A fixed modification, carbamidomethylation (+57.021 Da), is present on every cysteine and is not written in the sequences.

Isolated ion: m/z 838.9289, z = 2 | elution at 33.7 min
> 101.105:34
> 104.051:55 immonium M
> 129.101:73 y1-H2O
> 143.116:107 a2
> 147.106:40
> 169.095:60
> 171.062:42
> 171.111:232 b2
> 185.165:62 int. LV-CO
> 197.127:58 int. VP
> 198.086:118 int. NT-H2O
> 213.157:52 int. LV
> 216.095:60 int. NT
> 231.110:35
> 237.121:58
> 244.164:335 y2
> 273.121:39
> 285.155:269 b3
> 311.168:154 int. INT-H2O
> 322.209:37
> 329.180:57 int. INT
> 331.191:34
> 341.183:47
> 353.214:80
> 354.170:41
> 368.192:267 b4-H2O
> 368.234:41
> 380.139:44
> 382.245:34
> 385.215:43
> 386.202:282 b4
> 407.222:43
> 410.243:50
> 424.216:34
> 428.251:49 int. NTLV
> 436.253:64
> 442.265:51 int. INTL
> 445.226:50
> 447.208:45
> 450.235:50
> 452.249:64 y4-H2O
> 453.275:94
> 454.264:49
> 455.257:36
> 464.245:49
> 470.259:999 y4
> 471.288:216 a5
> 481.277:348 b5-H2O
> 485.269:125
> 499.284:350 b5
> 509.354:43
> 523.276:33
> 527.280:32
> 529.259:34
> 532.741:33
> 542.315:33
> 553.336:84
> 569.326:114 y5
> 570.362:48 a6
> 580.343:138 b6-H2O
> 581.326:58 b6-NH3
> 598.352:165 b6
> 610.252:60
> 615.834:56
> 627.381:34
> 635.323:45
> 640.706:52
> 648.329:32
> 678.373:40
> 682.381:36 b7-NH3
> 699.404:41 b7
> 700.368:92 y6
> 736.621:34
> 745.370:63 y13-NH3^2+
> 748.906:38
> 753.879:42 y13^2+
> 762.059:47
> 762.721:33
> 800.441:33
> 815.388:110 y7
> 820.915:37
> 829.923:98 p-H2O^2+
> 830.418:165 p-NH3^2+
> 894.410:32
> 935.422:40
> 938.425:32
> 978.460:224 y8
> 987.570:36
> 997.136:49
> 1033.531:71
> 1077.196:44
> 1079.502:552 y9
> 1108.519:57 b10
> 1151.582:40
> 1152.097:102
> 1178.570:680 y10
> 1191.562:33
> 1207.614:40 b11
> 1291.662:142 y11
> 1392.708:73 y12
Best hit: GINTLVTYDMVPEPK, 0.99
Precursor mass error: -3.5 ppm; Taxon: Homo sapiens; Neutral mass: 1675.843 Da; Stretches of unproven order: G1-I2, P12-E13, P14-K15

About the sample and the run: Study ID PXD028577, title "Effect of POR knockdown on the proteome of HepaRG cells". This one is from Homo sapiens. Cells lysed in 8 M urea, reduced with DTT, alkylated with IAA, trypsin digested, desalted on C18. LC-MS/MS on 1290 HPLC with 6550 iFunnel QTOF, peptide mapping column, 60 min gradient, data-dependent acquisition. Experimental condition: strain: HepaRG; material: differentiated HepaRG cells; genotype: vector control. Peptides were generated by digestion with trypsin. Spectrometer: 6550 iFunnel Q-TOF LC/MS.